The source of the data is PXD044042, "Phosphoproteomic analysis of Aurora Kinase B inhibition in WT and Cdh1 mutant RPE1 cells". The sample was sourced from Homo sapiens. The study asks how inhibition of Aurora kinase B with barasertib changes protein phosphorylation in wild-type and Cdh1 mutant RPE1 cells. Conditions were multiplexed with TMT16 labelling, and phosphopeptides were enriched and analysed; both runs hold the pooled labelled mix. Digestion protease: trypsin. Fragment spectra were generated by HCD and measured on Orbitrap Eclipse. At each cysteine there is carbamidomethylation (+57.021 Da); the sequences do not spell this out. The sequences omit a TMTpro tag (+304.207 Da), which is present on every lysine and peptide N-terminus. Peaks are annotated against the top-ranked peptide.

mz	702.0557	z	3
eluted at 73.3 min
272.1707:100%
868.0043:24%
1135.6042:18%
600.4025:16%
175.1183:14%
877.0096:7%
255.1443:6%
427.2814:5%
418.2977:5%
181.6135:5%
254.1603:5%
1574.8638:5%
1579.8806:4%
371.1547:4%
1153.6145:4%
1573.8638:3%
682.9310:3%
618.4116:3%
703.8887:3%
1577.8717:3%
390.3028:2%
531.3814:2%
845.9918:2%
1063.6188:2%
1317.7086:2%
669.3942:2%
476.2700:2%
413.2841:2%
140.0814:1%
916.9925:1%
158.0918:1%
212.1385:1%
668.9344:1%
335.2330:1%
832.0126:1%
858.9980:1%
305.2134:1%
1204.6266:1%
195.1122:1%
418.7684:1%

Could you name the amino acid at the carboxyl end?
Arginine, i.e. R.

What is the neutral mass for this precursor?
First m/z − 1.00728, then × 3: 2103.145 Da.

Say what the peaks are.
158.0918 = y1-NH3, 175.1183 = y1, 254.1603 = y2-H2O, 255.1443 = y2-NH3, 272.1707 = y2, 305.2134 = intact tag, 371.1547 = internal PTGD, 390.3028 = a1, 418.2977 = b1, 427.2814 = b5-H3PO4^2, 476.2700 = b5^2, 531.3814 = b2, 600.4025 = b3-H3PO4, 669.3942 = precursor-H3PO4^3, 682.9310 = b10-H3PO4^2, 703.8887 = y13^2, 868.0043 = b14-H3PO4^2, 916.9925 = b14^2, 1153.6145 = y11

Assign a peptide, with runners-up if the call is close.
LLS(+79.97)PRPSLLTPTGDPR
Confidence in the match: secure, 99%

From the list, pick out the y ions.
y1, y2, y11 and y13.